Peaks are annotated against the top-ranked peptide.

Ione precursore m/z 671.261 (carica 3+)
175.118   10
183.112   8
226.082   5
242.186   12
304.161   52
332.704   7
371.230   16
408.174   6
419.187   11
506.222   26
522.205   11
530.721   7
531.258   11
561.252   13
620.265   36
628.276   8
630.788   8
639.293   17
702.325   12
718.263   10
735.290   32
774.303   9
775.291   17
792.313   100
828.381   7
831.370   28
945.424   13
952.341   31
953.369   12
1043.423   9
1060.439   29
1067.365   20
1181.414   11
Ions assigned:
  175.118 y1 +R
  304.161 y2 +E
  419.187 y3 +D
  506.222 y4 +S
  620.265 y5 +N
  735.290 y6 +D
  792.313 y7 +G
  952.341 y8 +C[+57.0215]
  1067.365 y9 +D
  1181.414 y10 +N
  242.186 b2 +KL
  371.230 b3 +E
  531.258 b4 +C[+57.0215]
  702.325 b6 +NG
  831.370 b7 +E
  1060.439 b9 +ND
  530.721 b9(2+)
  718.263 y6-NH3
  774.303 y7-H2O
  775.291 y7-NH3
  628.276 b5-NH3
  1043.423 b9-NH3
  522.205 b9-NH3(2+)
Top hit: KLEC[+57.0215]NGENDC[+57.0215]GDNSDER (0.99)
Modifications: carbamidomethylation on C4 and carbamidomethylation on C10 | Backbone bonds with an ion: 14 of 16 | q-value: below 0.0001 | Protein's organism: Homo sapiens | Measured neutral mass: 2010.761 Da | Order taken from the database: K1-L2, N5-G6

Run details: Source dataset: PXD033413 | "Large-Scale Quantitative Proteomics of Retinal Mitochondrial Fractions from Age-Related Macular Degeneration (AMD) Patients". The specimen is from Homo sapiens. Sample details: material: retinal pigment epithelium, organelle-enriched fraction; clinical group: no AMD (Minnesota Grading System stage 1). Protein cleavage by trypsin. Instrument = Orbitrap Fusion Lumos.